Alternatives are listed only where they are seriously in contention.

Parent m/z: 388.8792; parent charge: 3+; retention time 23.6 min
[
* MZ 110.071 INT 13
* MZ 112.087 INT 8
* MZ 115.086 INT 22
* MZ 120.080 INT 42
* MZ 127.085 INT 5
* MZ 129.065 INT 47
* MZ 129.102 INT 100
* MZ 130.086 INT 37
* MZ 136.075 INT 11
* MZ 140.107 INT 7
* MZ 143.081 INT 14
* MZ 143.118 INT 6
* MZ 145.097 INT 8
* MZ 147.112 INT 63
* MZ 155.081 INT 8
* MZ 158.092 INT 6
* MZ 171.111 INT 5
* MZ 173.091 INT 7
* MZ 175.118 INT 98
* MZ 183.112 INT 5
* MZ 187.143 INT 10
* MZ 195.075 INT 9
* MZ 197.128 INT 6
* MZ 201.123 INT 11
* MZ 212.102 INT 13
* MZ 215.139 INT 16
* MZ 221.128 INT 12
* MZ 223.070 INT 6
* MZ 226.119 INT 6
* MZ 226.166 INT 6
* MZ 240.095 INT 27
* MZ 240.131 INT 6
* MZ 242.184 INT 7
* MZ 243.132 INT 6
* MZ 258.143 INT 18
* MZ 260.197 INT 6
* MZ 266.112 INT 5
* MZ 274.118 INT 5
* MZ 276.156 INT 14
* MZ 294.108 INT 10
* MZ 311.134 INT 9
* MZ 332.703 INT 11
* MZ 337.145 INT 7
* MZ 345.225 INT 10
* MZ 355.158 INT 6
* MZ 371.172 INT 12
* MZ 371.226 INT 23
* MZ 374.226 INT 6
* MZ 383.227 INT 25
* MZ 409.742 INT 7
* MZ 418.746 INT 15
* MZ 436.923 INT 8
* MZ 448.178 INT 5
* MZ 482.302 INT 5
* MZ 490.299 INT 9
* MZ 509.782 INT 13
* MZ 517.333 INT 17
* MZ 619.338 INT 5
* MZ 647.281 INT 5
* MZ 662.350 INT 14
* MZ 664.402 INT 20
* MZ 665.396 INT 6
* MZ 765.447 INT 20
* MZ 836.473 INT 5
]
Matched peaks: 147.11: y1 +K, 276.16: y2 +E, 517.33: y4 +KL, 664.40: y5 +F, 332.70: y5++, 765.45: y6 +T, 383.23: y6++, 418.75: y7++ +A, 129.10: y1-H2O, 130.09: y1-NH3, 258.14: y2-H2O, 371.23: y3-H2O, 374.23: y6-H2O++, 409.74: y7-H2O++, 509.78: y9-NH3++, 240.10: b2-H2O, 311.13: b3-H2O, 490.30: int. TFKL, 120.08: Imm-F
Candidates:
#1 EQAATFKLEK (secure)
Modified residues: none; Monoisotopic mass: 1163.6186 Da; Protein match: ATP-dependent RNA helicase DHX29 (DHX29, Q7Z478); Protein's organism: Homo sapiens; Stretches of unproven order: E1-A3, K7-L8

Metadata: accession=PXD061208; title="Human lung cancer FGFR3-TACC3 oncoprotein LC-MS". The sample analysed here came from Homo sapiens. Experimental condition: strain: A549; material: cell lysate immunoprecipitate; genotype: FGFR3 overexpression; extract: anti-FLAG immunoprecipitation. Digestion was done with trypsin. How were the spectra acquired? On Orbitrap Exploris 480, using HCD.